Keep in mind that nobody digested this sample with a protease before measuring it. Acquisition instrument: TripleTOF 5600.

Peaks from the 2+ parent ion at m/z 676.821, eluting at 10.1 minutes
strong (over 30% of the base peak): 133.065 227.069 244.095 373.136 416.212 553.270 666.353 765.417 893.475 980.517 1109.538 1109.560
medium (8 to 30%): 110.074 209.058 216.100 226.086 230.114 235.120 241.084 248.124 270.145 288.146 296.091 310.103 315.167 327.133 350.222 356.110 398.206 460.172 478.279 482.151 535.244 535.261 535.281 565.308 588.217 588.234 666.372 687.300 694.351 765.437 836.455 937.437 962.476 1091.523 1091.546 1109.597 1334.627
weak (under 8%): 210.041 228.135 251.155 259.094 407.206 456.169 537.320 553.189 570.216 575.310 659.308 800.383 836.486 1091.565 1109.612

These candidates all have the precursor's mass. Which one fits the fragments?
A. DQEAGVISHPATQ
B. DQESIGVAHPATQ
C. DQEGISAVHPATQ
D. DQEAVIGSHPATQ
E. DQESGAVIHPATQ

E, namely DQESGAVIHPATQ. Tally of matched b and y ions: 9 for A, 11 for B, 9 for C, 9 for D and 16 for E.

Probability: 0.99
Peak identities: 244.10 b2, 980.52 y10, 416.21 y4, 893.48 y9, 1109.56 y11, 666.35 y6, 227.07 b2-NH3, 553.27 y5, 373.14 b3, 765.42 y7, 248.12 y2, 535.26 y5-H2O, 398.21 y4-H2O, 110.07 imm. H, 836.46 y8, 235.12 internal-HP, 226.09 b2-H2O, 216.10 a2, 356.11 b3-NH3, 315.17 internal-SGAV, 270.15 internal-PAT, 350.22 internal-VIH, 937.44 b9, 687.30 b7, 588.23 b6, 1091.55 y11-H2O, 460.17 b4, 230.11 y2-H2O, 962.48 y10-H2O, 251.16 internal-IH, 570.22 b6-H2O, 800.38 b8, 228.14 internal-GAV, 659.31 a7, 407.21 internal-HPAT